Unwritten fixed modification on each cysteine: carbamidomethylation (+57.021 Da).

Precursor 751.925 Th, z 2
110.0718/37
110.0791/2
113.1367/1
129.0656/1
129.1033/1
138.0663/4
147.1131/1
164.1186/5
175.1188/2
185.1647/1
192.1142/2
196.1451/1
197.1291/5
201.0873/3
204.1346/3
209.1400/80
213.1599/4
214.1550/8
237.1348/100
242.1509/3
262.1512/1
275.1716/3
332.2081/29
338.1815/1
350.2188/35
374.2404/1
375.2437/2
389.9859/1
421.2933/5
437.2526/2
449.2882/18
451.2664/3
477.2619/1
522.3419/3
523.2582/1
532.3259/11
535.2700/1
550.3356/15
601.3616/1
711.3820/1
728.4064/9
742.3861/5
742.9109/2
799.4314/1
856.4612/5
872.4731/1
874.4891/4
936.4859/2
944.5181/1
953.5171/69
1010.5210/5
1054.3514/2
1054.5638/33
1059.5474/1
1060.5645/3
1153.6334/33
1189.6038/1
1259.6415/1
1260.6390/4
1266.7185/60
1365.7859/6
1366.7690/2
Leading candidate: HVIVTPGAPGVNVSR, very strong
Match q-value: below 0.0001
Source protein: Ribonuclease (Pden_1792, A1B2Z5)
Species: Paracoccus denitrificans
Neutral mass: 1501.835 Da
Order not fixed by the main ion series: G7-A8, P9-V13
Explained peaks: immonium H at 110.07; int. GA at 129.07; y1 at 175.12; int. VI-CO at 185.16; a2 at 209.14; int. VI at 213.16; b2 at 237.13; y2 at 262.15; b3-H2O at 332.21; b3 at 350.22; a4 at 421.29; b4 at 449.29; y10 2+ at 477.26; a5 at 522.34; b5-H2O at 532.33; b5 at 550.34; y7-NH3 at 711.38; y7 at 728.41; y9 at 856.46; y10-NH3 at 936.49; y10 at 953.52; y11 at 1054.56; y12 at 1153.63; y13 at 1266.72; y14 at 1365.79

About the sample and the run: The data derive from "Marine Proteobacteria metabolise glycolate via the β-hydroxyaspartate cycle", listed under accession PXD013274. Biological source: Paracoccus denitrificans PD1222. The sample: strain: PD1222; material: cells; time: mid-exponential phase; extract: SDS lysate, tryptic peptides (SP3). The digestion used trypsin. MS instrument: Q Exactive.